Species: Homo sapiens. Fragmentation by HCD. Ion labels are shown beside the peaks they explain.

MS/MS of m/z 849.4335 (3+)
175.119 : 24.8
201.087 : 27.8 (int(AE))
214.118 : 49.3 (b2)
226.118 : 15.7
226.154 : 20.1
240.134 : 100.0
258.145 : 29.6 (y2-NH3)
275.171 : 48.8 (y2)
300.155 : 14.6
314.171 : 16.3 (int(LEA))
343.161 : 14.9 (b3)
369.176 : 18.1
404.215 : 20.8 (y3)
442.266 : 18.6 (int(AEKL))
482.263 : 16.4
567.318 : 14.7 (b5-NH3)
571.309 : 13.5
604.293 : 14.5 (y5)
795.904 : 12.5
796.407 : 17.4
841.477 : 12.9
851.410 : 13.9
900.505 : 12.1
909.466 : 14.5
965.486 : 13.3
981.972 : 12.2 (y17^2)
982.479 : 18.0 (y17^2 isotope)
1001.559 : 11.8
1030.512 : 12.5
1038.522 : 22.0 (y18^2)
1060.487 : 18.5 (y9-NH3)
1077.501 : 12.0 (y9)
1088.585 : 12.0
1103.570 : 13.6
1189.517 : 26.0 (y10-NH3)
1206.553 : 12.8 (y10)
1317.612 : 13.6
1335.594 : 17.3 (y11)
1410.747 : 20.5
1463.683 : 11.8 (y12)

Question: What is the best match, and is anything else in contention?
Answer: [Carbamyl]-VAEKLEALSVKEETKEDAEEKQ
ID confidence: 99%
Alternatives: none found

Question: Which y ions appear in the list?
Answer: y2, y3, y5, y9, y10, y11, y12, y17 and y18.

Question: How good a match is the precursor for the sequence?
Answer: The mass error is +1.1 ppm, as the calculated m/z is 849.4326.

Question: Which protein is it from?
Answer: Ran-specific GTPase-activating protein (RANBP1, P43487), residues 180 to 201.